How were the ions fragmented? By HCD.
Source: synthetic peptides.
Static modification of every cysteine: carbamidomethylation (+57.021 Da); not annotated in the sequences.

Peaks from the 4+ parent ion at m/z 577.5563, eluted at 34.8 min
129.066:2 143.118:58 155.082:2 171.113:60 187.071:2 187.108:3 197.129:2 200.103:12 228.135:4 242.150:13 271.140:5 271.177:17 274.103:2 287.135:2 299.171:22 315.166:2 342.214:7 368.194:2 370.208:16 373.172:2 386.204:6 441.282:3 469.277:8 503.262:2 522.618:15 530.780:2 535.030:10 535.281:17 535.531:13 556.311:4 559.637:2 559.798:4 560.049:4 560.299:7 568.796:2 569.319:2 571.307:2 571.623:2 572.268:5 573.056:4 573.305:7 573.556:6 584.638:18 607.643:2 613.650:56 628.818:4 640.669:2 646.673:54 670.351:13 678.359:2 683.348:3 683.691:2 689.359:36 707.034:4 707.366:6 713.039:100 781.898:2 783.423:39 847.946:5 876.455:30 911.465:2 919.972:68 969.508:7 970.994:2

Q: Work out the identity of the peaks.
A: 628.818 y9 2+; 678.359 y10 2+; 783.423 y12 2+; 522.618 y12 3+; 847.946 y13 2+; 876.455 y14 2+; 584.638 y14 3+; 919.972 y15 2+; 613.650 y15 3+; 969.508 y16 2+; 646.673 y16 3+; 670.351 y17 3+; 689.359 y18 3+; 713.039 y19 3+; 535.030 y19 4+; 559.798 y20 4+; 171.113 b2; 242.150 b3; 299.171 b4; 370.208 b5; 469.277 b6; 556.311 b7; 911.465 y15-NH3 2+; 143.118 a2; 271.177 a4; 342.214 a5; 441.282 a6; 573.056 parent-H2O 4+; 573.305 parent-NH3 4+; 129.066 int AG; 187.071 int GE; 187.108 int VS; 200.103 int AGA; 228.135 int VAG; 274.103 int SGE; 315.166 int GAVS; 373.172 int VSGE; 535.281 y19 4+ M+1; 535.531 y19 4+ M+2; 560.049 y20 4+ M+1; 560.299 y20 4+ M+2; 573.556 parent-NH3 4+ M+1

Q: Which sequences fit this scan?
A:
1. AVAGAVSGEPLVHWCTQQLRK (99%)